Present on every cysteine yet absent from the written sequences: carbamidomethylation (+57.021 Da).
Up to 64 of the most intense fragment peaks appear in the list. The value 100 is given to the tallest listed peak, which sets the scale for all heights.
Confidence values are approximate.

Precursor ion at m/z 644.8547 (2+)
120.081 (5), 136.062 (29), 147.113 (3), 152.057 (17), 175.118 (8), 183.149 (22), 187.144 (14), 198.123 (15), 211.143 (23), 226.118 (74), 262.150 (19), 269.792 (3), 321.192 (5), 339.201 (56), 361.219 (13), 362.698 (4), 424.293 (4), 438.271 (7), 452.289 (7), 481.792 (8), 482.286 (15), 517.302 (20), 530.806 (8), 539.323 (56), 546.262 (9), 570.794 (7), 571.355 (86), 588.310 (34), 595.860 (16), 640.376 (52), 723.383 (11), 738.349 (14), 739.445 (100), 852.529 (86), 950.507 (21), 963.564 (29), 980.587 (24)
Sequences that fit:
1. LPQLVS(+79.97)PIVSR, 0.99
Modifications: phosphorylation on S6
Explained intensity: 80%
Backbone bonds with an ion: 9 of 10
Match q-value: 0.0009
From protein: Multiple PDZ domain protein (MPDZ, O75970)
Residues: 225-235
Cleavage: one end was not made by the enzyme
Residues the ladder does not order: P7-I8
Ions assigned: 175.12 y1, 183.15 a2, 198.12 internal PQ-CO, 211.14 b2, 226.12 internal PQ, 262.15 y2, 321.19 b3-H2O, 339.20 b3, 361.22 y3, 424.29 a4, 438.27 internal PQLV, 452.29 b4, 539.32 y10-H3PO4^2, 571.36 y5, 588.31 y10^2, 595.86 precursor-H3PO4^2, 640.38 y6-H3PO4, 738.35 y6, 739.45 y7-H3PO4, 852.53 y8-H3PO4, 950.51 y8, 980.59 y9-H3PO4

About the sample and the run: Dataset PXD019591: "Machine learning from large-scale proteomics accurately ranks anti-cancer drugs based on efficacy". The sample material stems from Homo sapiens. The proteins underwent trypsin digestion. Recorded on Q Exactive Plus.